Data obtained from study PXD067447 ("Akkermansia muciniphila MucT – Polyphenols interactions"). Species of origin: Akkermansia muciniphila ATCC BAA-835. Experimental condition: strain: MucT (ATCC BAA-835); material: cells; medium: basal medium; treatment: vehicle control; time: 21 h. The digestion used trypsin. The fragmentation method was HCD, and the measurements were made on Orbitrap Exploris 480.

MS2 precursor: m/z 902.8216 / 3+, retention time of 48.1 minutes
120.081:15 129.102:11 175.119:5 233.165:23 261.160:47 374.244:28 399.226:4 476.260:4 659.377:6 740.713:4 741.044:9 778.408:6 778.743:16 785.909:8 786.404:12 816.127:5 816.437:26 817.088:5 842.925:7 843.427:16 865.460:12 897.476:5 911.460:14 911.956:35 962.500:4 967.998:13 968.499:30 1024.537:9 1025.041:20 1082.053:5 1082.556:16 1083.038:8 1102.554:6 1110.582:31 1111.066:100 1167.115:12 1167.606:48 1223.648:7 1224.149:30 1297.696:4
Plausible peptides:
1. IFLIGDIIHNPEVNRQLEEMGIR | 99%
Modified residues: none; Precursor mass error: +3.9 ppm; Explained intensity: 37%; Cleavages seen: 10 of 22; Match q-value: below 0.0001; Taxon: Akkermansia muciniphila; Neutral mass: 2705.443 Da; Order taken from the database: I1-F2, I4-G5, P11-E19, M20-I22
Annotated peaks: 120.081 is Imm-F; 175.119 is y1; 233.165 is a2; 261.160 is b2; 374.244 is b3; 399.226 is int. LIGD; 476.260 is y4; 659.377 is b6; 778.408 is y20 3+; 785.909 is y13 2+; 786.404 is y13 2+ isotope; 842.925 is y14 2+; 911.460 is y15 2+; 967.998 is y16 2+; 1024.537 is y17 2+; 1025.041 is y17 2+ isotope; 1082.053 is y18 2+; 1167.115 is y20 2+; 1223.648 is y21 2+